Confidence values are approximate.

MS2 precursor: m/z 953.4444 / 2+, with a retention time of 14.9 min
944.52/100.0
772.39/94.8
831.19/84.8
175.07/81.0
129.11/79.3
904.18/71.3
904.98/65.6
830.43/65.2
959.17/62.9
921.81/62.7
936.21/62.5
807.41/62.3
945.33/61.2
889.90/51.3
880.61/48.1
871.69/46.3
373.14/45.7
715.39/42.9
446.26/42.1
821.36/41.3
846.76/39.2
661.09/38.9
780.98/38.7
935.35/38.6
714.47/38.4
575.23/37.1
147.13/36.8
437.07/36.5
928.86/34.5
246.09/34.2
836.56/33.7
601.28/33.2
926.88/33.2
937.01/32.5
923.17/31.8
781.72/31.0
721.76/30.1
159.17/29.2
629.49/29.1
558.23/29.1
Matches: {"KRAEDDEDGEWETVVK": "90%"}
Mods: none | Elemental formula: C80H124N22O32 | Theoretical neutral mass: 1904.8752 Da | Precursor error: -0.5 ppm | Share of listed intensity explained: 22% | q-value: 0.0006 | Protein: Eukaryotic translation initiation factor 3 subunit C (eIF3c, A1ZAX1) | Protein positions: 272-287 | Organism: Drosophila melanogaster | Measured neutral mass: 1904.874 Da
Fragment matches: 129.11 y(1)-H2O, 147.13 y(1), 159.17 Imm-W, 246.09 y(2), 446.26 y(4), 558.23 y(5)-NH3, 575.23 y(5), 715.39 b(6), 944.52 p-H2O^2+

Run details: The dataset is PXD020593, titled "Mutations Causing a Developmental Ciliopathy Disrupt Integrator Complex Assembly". Species in the dataset: Drosophila melanogaster and Homo sapiens. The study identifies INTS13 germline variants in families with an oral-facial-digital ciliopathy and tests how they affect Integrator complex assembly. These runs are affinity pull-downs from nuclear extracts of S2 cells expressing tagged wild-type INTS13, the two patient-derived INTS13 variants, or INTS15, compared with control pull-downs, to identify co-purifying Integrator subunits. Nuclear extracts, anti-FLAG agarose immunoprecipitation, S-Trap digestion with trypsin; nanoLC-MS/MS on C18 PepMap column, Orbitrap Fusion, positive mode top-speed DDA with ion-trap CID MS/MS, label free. Sample conditions: strain: S2. Digest: trypsin. Instrument = Orbitrap Fusion. Fragments were measured at unit resolution, so match them within 0.5 m/z.